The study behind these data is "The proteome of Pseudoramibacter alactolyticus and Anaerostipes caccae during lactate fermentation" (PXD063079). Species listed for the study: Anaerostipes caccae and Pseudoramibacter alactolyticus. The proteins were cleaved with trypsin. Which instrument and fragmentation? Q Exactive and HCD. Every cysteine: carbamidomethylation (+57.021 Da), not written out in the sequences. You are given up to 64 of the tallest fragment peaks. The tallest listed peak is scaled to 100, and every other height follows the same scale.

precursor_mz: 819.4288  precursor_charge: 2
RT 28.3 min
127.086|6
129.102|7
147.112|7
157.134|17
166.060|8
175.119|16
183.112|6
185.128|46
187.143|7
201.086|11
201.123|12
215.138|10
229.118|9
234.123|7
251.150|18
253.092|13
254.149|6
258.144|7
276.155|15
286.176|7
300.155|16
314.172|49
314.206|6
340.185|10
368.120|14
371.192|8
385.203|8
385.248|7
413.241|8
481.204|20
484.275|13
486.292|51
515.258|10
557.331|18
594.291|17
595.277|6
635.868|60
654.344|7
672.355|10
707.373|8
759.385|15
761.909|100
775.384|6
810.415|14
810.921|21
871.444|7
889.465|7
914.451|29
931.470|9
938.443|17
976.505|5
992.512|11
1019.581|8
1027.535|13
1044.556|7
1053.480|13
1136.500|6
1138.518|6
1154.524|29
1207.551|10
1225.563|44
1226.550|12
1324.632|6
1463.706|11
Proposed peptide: DHDLLLPYRPGGER
P(correct): 0.99
Other contenders: none
Molecular formula: C72H112N22O22; Theoretical neutral mass: 1636.8322 Da; Precursor mass error: +6.6 ppm; Protein: PHP domain protein (ANACAC_02841, B0MH79); Protein positions: 160-173; Species: Anaerostipes caccae; Residues whose order the peaks leave open: P7-R9, P10-E13
Annotation: 761.909: y13²⁺, 635.868: y11²⁺, 914.451: y8-NH3, 810.921: p-H2O²⁺ isotope, 481.204: b4, 594.291: b5, 175.119: y1, 810.415: p-H2O²⁺, 368.120: b3, 1027.535: y9-NH3, 253.092: b2, 515.258: y5, 931.470: y8, 707.373: b6, 1044.556: y9